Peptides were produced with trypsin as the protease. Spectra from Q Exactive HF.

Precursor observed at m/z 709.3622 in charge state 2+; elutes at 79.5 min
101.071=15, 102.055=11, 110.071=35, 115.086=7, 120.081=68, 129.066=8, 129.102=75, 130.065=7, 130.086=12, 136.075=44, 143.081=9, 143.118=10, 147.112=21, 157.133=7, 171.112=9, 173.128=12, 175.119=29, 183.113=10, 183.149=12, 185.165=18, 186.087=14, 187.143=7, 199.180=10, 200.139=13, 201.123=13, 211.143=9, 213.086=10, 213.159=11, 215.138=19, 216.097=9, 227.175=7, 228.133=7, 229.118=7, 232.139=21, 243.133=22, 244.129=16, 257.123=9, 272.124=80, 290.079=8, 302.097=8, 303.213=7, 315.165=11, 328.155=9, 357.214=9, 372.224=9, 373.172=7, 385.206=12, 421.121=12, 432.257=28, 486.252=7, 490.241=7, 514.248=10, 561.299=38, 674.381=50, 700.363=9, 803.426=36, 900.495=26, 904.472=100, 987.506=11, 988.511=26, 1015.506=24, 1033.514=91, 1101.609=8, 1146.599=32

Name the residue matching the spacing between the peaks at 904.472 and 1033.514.
The peaks are 129.042 apart, matching glutamate (E) with residue mass 129.043.

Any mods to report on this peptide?
None to report.

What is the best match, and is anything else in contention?
1. GDVLETEIESLGR, 99%

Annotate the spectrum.
175.119 → y(1)
232.139 → y(2)
432.257 → y(4)
561.299 → y(5)
674.381 → y(6)
803.426 → y(7)
904.472 → y(8)
1033.514 → y(9)
1146.599 → y(10)
272.124 → b(3)
385.206 → b(4)
514.248 → b(5)
1015.506 → y(9)-H2O
244.129 → a(3)
357.214 → a(4)
486.252 → a(5)
143.118 → int(LG-CO)
171.112 → int(LG)
173.128 → int(SL-CO)
183.113 → int(SL-H2O)
185.165 → int(VL-CO)
201.123 → int(SL)
213.159 → int(VL)
215.138 → int(LE-CO)
243.133 → int(LE)
102.055 → imm. E

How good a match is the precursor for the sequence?
theoretical_mz=709.3621; error=+0.1 ppm.

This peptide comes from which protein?
Fumarylacetoacetase-like C-terminal domain-containing protein (A0A7M7LK11), residues 309 to 321.

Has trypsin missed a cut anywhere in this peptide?
No.